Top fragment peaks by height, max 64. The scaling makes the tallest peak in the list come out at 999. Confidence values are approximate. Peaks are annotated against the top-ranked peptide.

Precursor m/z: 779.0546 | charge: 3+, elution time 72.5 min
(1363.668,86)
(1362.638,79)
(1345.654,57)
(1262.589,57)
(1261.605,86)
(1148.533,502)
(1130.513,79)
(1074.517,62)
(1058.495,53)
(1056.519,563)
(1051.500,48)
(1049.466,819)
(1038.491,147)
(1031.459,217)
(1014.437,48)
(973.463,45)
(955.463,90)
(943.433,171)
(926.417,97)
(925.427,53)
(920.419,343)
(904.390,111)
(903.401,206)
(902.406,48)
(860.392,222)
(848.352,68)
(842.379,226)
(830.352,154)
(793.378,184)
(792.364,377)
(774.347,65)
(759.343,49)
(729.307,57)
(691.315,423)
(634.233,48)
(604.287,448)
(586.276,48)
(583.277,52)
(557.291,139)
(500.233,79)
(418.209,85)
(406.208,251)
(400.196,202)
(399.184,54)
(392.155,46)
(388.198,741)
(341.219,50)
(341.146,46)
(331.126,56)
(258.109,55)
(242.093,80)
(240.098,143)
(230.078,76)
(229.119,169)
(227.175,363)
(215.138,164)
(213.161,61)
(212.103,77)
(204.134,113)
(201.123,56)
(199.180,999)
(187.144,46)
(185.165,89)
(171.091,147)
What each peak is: nothing assigned
Proposed sequence: no peptide assigned

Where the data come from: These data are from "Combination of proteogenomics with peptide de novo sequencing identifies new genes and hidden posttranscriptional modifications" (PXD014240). The material is from Sordaria macrospora. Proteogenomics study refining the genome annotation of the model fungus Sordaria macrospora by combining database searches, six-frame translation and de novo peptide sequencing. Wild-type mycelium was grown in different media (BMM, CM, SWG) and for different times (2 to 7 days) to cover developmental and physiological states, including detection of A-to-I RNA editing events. Sample details: strain: R19027 (wild type); genotype: wild type; genome: PRJNA391581; material: mycelium; time: 7 days; medium: BMM liquid medium; method: trypsin digestion, pH 8. Enzyme: trypsin.